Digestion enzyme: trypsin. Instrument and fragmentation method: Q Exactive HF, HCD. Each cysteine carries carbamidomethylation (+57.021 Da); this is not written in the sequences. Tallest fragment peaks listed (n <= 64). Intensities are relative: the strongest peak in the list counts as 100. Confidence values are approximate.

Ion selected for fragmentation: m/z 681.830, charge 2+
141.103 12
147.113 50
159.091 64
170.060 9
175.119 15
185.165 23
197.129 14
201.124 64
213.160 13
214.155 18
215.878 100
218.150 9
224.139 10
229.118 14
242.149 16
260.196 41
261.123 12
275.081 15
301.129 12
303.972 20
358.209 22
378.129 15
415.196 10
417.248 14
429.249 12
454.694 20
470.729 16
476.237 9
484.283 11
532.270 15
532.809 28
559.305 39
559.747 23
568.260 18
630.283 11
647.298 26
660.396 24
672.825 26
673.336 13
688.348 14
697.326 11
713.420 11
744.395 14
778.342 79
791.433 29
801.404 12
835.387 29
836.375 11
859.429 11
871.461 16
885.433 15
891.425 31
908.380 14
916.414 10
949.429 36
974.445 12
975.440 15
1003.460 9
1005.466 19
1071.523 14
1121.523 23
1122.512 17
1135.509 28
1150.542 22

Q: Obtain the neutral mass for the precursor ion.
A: 1361.645 Da, the result of (m/z minus 1.00728) times 2.

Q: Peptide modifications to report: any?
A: No modification to report.

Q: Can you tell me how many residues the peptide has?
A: The peptide has 12 residues.

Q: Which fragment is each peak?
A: 147.113 = y1, 358.209 = y3, 429.249 = y4, 744.395 = y7, 859.429 = y8, 974.445 = y9, 1121.523 = y10, 242.149 = b2, 1005.466 = b9, 224.139 = b2-H2O, 916.414 = b8-H2O, 214.155 = a2, 672.825 = precursor-H2O++, 673.336 = precursor-NH3++

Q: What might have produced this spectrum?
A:
* QLFDDLSDAPNK [99%]

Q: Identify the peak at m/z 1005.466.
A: mz=1005.466; ion=b9; description=the first 9 residues (QLFDDLSDA), charge 1+

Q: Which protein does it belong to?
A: Sperm-associated antigen 1 (SPAG1, E1BFI8), residues 913 to 924.

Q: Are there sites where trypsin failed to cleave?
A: None.

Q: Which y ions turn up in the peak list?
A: y1, y3, y4, y7, y8, y9 and y10.